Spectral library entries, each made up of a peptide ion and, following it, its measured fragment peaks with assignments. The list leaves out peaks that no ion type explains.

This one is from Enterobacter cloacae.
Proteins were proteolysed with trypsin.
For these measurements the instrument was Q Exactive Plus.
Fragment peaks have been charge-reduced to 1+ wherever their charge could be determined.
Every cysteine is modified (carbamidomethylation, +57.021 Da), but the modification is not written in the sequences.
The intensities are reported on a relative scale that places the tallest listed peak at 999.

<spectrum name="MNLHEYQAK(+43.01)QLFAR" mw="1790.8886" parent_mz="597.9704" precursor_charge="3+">
<peaks>
<p Mz="136.076" intensity="290" assignment="Imm-Y"/>
<p Mz="175.119" intensity="345" assignment="y1+"/>
<p Mz="229.131" intensity="57" assignment="y2-NH3+"/>
<p Mz="246.091" intensity="86" assignment="b2+"/>
<p Mz="246.156" intensity="156" assignment="y2+"/>
<p Mz="359.176" intensity="83" assignment="b3+"/>
<p Mz="393.225" intensity="392" assignment="y3+"/>
<p Mz="468.238" intensity="61" assignment="a4+"/>
<p Mz="494.226" intensity="64" assignment="b8++"/>
<p Mz="496.233" intensity="125" assignment="b4+"/>
<p Mz="506.310" intensity="643" assignment="y4+"/>
<p Mz="617.342" intensity="260" assignment="y5-NH3+"/>
<p Mz="625.276" intensity="273" assignment="b5+"/>
<p Mz="634.369" intensity="999" assignment="y5+"/>
<p Mz="859.484" intensity="241" assignment="y7-NH3+"/>
<p Mz="876.507" intensity="89" assignment="y7+"/>
<p Mz="916.397" intensity="230" assignment="b7+"/>
<p Mz="987.434" intensity="360" assignment="b8+"/>
<p Mz="1141.518" intensity="64" assignment="b9-NH3+"/>
</peaks>
</spectrum>
Reliability: 90%